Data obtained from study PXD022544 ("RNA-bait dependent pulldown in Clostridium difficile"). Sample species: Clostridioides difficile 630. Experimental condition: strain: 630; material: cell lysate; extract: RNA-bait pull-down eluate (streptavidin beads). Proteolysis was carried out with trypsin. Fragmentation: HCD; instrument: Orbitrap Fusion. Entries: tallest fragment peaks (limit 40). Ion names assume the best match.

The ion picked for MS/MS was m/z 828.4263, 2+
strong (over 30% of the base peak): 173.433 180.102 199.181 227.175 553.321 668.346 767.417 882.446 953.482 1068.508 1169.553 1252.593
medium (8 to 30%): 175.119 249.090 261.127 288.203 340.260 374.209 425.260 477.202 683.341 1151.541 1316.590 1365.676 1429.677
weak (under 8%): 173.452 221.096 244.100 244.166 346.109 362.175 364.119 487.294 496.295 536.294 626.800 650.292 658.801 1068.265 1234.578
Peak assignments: 175.12 y1, 288.20 y2, 425.26 y3, 496.30 y4, 553.32 y5, 668.35 y6, 767.42 y7, 882.45 y8, 953.48 y9, 1068.51 y10, 1169.55 y11, 1316.59 y12, 658.80 y12++, 1429.68 y13, 227.18 b2, 340.26 b3, 487.29 b4, 536.29 y5-NH3, 1151.54 y11-H2O, 1252.59 y12-CH4SO, 626.80 y12-CH4SO++, 650.29 y12-NH3++, 1365.68 y13-CH4SO, 199.18 a2, 221.10 int(M(+15.99)T-CO), 249.09 int(M(+15.99)T), 261.13 int(IM(+15.99)), 346.11 int(M(+15.99)TD-H2O), 362.18 int(IM(+15.99)T), 364.12 int(M(+15.99)TD), 374.21 int(IIM(+15.99)), 477.20 int(IM(+15.99)TD)
Proposed sequence: IIIM(+15.99)TDADVDGAHIR, probability 0.99
Theoretical neutral mass: 1654.8349 Da
Mass error: +1.9 ppm
Matched intensity: 88%
Cleavages seen: 13 of 14
Source protein: DNA gyrase subunit B (gyrB, Q18C89)
Precursor neutral mass: 1654.838 Da
Residues whose order the peaks leave open: none